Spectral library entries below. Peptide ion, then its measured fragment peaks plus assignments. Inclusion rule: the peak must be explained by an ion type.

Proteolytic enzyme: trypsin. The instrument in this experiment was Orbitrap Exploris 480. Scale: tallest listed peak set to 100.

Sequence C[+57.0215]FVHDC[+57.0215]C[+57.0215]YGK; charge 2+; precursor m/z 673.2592
129.102 20 y1-H2O+
130.086 9 y1-NH3+
133.043 13 a1+
136.075 18 imm. Y
147.112 12 y1+
186.123 7 y2-H2O+
204.134 25 y2+
237.134 5 int(VH)
253.093 5 int(HD)
280.111 62 a2+
308.105 37 b2+
367.196 10 y3+
407.174 11 b3+
527.224 7 y4+
544.232 5 b4+
573.152 5 int(HDC[+57.0215]C[+57.0215])
659.258 8 b5+
687.256 19 y5+
802.282 38 y6+
819.288 12 b6+
921.330 6 y7-H2O+
939.342 100 y7+
951.325 12 a7+
979.318 14 b7+
1038.410 44 y8+
1114.390 4 a8+
1142.380 5 b8+
1185.474 10 y9+
1199.398 7 b9+
Est. probability: 99%

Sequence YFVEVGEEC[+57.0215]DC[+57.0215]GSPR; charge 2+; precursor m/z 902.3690
120.081 9 imm. F
136.076 18 imm. Y
175.119 3 y1+
201.123 5 int(VE-CO)
219.149 5 int(FV-CO)
229.118 15 int(VE)
247.144 5 int(FV)
272.172 9 y2+
283.144 43 a2+
311.139 52 b2+
328.186 5 int(VEV)
376.187 7 int(FVE)
410.207 16 b3+
416.227 3 y4+
511.256 5 a4+
539.249 14 b4+
576.255 15 y5+
691.285 5 y6+
851.311 12 y7+
980.354 20 y8+
1109.395 16 y9+
1166.418 100 y10+
1265.487 48 y11+
1376.528 3 y12-H2O+
1377.511 5 y12-NH3+
1394.529 33 y12+
1493.595 19 y13+
Est. probability: 99%